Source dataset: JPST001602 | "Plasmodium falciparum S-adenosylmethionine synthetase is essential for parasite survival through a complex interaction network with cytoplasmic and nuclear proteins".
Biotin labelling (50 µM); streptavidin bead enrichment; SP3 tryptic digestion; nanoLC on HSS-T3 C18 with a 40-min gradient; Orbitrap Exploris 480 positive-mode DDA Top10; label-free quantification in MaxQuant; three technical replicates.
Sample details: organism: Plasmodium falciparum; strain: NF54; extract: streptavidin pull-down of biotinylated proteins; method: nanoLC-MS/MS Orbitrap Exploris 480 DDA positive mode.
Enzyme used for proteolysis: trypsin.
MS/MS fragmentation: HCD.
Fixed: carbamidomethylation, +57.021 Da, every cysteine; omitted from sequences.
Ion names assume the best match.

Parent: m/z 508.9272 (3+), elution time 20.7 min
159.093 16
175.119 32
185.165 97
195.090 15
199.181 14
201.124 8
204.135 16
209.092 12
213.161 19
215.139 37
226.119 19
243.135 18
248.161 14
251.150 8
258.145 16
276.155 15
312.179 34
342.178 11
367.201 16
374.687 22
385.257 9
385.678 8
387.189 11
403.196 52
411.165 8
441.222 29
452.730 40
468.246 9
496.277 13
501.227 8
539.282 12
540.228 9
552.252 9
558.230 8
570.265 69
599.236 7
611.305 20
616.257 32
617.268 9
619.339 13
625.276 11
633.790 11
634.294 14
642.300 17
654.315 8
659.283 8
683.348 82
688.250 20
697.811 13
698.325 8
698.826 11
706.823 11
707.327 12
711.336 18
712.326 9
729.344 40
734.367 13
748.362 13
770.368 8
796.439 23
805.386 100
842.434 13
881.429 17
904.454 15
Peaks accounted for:
175.119 y1 +R
312.179 y2 +H
441.222 y3 +E
570.265 y4 +E
683.348 y5 +L
342.178 y5 2+
796.439 y6 +L
501.227 b4
616.257 b5 +D
729.344 b6 +I
842.434 b7 +L
552.252 y4-H2O
226.119 b2-NH3
599.236 b5-NH3
711.336 b6-H2O
387.189 int(KEE)
Assignment: NKEEDILLEEHR (prob. 99%)
PTMs: none; Molecular formula: C64H105N19O24; Calculated monoisotopic mass: 1523.7580 Da; Mass error: +1.2 ppm; Backbone bonds with an ion: 8 of 11; Order not shown by the fragments: N1-E4